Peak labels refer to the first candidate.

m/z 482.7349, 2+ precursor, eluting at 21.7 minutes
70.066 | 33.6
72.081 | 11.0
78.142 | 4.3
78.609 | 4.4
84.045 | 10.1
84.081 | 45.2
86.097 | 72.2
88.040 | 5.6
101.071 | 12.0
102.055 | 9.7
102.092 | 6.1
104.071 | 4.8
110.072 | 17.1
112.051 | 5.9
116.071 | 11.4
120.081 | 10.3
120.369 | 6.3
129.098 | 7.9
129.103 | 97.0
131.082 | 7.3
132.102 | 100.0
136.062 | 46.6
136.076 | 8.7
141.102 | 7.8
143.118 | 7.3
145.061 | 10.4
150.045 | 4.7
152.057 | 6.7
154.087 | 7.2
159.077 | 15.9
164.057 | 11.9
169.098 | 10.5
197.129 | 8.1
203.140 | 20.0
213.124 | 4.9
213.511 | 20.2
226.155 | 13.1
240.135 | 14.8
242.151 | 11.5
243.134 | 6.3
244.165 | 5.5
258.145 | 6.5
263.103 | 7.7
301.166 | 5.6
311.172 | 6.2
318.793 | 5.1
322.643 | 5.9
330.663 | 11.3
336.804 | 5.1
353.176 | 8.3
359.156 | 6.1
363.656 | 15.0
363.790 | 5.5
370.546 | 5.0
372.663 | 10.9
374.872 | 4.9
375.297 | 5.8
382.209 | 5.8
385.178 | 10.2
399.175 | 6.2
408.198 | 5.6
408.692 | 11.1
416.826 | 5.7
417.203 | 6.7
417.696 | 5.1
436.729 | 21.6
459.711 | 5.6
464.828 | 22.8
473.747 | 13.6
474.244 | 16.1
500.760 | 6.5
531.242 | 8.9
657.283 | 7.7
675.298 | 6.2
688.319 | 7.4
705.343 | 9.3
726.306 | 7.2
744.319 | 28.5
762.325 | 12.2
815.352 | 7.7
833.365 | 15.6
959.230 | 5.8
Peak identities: 132.102: y(1) | 86.097: L/I immonium | 84.081: K-NH3 immonium | 744.319: b(8)-H2O | 203.140: y(2) | 833.365: b(9) | 240.135: b(2)-H2O | 762.325: b(8) | 372.663: b(8)-H2O²⁺ | 84.045: E-H2O immonium | 102.055: E immonium | 531.242: b(5) | 657.283: b(7)-H2O | 815.352: b(9)-H2O | 258.145: b(2) | 675.298: b(7)
Putative peptide: KEEGSGSSAL - 0.99
Formula: C38H65N11O18 | Organism: Homo sapiens

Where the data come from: Source species: Homo sapiens. The sample: strain: HAP1; material: cultured cells; extract: HLA class I immunopeptides (W6/32 immunoprecipitation). Undigested sample; no protease applied. MS/MS on Q Exactive HF, fragmentation by HCD.